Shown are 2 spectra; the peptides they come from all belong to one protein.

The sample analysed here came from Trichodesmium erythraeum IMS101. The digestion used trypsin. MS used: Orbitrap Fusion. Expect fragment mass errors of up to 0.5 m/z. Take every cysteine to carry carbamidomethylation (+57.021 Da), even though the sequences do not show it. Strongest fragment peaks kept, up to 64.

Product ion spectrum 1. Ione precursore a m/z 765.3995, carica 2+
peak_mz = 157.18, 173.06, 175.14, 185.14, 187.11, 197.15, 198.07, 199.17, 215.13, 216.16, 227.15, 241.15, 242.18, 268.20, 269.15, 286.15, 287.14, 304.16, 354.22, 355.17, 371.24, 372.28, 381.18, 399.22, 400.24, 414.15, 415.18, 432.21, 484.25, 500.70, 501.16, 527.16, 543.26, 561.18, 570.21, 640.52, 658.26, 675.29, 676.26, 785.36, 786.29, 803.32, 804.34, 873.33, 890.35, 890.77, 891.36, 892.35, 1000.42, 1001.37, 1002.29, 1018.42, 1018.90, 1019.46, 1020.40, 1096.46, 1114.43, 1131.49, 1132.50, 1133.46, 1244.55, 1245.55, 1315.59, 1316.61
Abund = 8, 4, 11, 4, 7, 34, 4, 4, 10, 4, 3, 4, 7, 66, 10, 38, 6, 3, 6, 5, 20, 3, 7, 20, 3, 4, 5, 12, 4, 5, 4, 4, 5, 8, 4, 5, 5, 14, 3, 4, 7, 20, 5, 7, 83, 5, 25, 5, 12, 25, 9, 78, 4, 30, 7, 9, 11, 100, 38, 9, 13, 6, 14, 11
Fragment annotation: 175.14 is y1+ +R | 304.16 is y2+ +E | 432.21 is y3+ +Q | 561.18 is y4+ +E | 675.29 is y5+ +N | 803.32 is y6+ +Q | 890.35 is y7+ +S | 1018.42 is y8+ +Q | 1131.49 is y9+ +L | 1244.55 is y10+ +I | 1315.59 is y11+ +A | 215.13 is b2+ +IT | 286.15 is b3+ +A | 399.22 is b4+ +I | 640.52 is b6+ +LQ | 157.18 is y1-H2O+ | 414.15 is y3-H2O+ | 415.18 is y3-NH3+ | 543.26 is y4-H2O+ | 785.36 is y6-H2O+ | 786.29 is y6-NH3+ | 873.33 is y7-NH3+ | 1000.42 is y8-H2O+ | 1001.37 is y8-NH3+ | 500.70 is y8-H2O++ | 1114.43 is y9-NH3+ | 197.15 is b2-H2O+ | 268.20 is b3-H2O+ | 381.18 is b4-H2O+ | 187.11 is a2+ | 371.24 is a4+ | 484.25 is a5+ | 400.24 is b4+ M+1 | 676.26 is y5+ M+1 | 804.34 is y6+ M+1 | 1002.29 is y8-NH3+ M+1 | 1132.50 is y9+ M+1 | 1245.55 is y10+ M+1 | 1316.61 is y11+ M+1
Best hit: ITAILQSQNEQER (99%)

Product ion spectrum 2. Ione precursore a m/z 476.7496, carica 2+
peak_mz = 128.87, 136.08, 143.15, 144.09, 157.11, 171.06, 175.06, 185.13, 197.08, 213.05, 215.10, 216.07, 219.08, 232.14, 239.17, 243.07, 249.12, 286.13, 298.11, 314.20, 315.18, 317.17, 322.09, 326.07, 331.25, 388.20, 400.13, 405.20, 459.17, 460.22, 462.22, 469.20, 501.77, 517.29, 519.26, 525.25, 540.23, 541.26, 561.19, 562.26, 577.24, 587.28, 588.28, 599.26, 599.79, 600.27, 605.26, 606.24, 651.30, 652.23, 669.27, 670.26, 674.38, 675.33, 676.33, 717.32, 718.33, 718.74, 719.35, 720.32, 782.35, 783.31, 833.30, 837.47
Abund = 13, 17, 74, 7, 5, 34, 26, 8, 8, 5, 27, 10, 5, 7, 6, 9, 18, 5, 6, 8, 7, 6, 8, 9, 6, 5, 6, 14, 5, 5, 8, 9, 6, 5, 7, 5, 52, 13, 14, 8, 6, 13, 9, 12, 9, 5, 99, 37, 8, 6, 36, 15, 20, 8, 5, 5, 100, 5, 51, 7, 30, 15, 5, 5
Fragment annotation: 175.06 is y1+ +R | 322.09 is y2+ +M(+15.99) | 469.20 is y3+ +F | 540.23 is y4+ +A | 669.27 is y5+ +E | 782.35 is y6+ +I | 171.06 is b2+ +AV | 157.11 is y1-H2O+ | 651.30 is y5-H2O+ | 143.15 is a2+ | 541.26 is y4+ M+1 | 670.26 is y5+ M+1 | 783.31 is y6+ M+1
Best hit: AVIEAFM(+15.99)R (99%)

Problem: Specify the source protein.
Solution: Valine--tRNA ligase (valS, Q10YZ0).

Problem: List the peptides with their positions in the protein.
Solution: AVIEAFMR (158-165), ITAILQSQNEQER (781-793).

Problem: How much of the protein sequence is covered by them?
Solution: 21 of its 911 residues (2%).